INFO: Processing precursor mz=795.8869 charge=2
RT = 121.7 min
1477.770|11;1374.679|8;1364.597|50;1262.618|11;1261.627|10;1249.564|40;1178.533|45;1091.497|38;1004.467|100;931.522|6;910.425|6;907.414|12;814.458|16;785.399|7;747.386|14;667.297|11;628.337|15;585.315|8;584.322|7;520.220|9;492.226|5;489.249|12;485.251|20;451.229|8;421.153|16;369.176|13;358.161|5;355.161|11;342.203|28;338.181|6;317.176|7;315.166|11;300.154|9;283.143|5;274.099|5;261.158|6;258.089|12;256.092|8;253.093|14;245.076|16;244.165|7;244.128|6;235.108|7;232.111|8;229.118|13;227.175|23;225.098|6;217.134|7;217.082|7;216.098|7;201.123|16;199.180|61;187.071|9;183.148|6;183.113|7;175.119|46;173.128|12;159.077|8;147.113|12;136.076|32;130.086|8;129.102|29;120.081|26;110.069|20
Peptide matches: {"LLDASSPC[Carbamidomethyl]YVFYR": "very high"}
Molecular formula: C73H107N17O21S
Theoretical neutral mass: 1589.7548 Da
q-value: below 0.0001
Order not fixed by the main ion series: none
Assigned peaks: 1004.467 y7 | 199.180 a2 | 1364.597 y11 | 175.119 y1 | 1178.533 y9 | 1249.564 y10 | 1091.497 y8 | 136.076 immonium Y | 342.203 b3 | 120.081 immonium F | 227.175 b2 | 485.251 y3 | 201.123 LD-CO internal | 421.153 PC[Carbamidomethyl]Y internal | 747.386 y5 | 229.118 LD internal | 258.089 PC[Carbamidomethyl] internal | 907.414 y6 | 520.220 PC[Carbamidomethyl]YV internal | 300.154 LDA internal | 187.071 DA internal | 159.077 AS internal | 584.322 y4 | 338.181 y2

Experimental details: The sample was obtained from Schistosoma mansoni. Sample conditions: material: male head; time: adult, 45 days after mouse infection; sex: male. Proteolytic enzyme: trypsin.